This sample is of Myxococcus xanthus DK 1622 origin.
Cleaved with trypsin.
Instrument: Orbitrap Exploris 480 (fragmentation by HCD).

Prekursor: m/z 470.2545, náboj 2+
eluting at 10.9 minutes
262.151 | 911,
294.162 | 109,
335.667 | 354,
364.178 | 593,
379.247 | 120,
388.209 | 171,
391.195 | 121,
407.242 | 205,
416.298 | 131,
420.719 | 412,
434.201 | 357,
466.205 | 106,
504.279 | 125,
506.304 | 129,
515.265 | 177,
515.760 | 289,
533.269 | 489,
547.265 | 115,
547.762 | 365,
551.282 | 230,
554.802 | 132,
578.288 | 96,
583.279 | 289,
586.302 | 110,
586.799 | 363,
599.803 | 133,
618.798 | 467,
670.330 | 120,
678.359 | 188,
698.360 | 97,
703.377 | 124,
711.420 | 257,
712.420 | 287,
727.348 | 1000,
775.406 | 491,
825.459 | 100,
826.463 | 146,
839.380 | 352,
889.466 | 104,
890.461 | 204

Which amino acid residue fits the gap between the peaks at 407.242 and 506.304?
The residue matching the gap of 99.062 is valine (V), residue mass 99.068.

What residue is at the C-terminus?
Arginine [R].

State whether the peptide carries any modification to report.
No.

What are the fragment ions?
262.15 y2 +SR, 434.20 y4 +GD, 533.27 y5 +V, 670.33 y6 +H, 335.67 y6^2, 727.35 y7 +G, 364.18 y7^2, 420.72 y8^2 +I, 407.24 b4, 506.30 b5 +V, 678.36 b7 +GD, 515.27 y5-H2O, 379.25 a4

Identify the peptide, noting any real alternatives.
VIGHVGDSR [99%]

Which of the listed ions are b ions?
b4, b5 and b7.